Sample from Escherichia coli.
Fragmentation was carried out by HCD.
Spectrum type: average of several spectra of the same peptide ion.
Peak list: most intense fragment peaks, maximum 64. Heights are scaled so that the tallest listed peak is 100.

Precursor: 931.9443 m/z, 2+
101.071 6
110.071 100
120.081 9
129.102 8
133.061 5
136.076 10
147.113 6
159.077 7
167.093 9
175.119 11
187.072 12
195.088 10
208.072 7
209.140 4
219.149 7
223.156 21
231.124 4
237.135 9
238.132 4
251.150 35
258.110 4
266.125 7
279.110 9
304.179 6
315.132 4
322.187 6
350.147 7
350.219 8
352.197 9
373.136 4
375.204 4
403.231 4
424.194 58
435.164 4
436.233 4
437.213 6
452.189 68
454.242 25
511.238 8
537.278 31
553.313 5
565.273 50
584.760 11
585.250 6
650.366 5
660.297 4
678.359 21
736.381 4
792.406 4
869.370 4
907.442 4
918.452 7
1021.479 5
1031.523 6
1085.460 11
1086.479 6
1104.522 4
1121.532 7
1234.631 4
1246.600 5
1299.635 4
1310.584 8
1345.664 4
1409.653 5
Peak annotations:
133.061: y1 +N
454.242: y4 +HLA
553.313: y5 +V
187.072: b2 +DA
258.110: b3 +A
315.132: b4 +G
452.189: b5 +H
565.273: b6 +L
678.359: b7 +I
792.406: b9 +GG
907.442: b10 +N[Deamidated]
1021.479: b11 +N
511.238: b11^2+
584.760: b12^2+ +M[Oxidation]
1310.584: b14 +AA
1409.653: b15 +V
436.233: y4-18
437.213: y4-17
1121.532: y12-64
1234.631: y13-64
1104.522: b12-64
1246.600: b14-64
1345.664: b15-64
159.077: a2
424.194: a5
537.278: a6
650.366: a7
167.093: internal-GH-28
195.088: internal-GH
209.140: internal-VH-28
223.156: internal-HL-28
237.135: internal-VH
251.150: internal-HL
266.125: internal-AGH
322.187: internal-HLA
350.219: internal-VHL
110.071: Imm-H
Peptide call: DAAGHLIGGN[Deamidated]NM[Oxidation]AAVHLAN
Probability correct: 75%
Runners-up: DAAGHLIGGNN[Deamidated]M[Oxidation]AAVHLAN 20%
Source protein: Cation/acetate symporter ActP (actP, P32705); Residues: 331-349; Protein's organism: Escherichia coli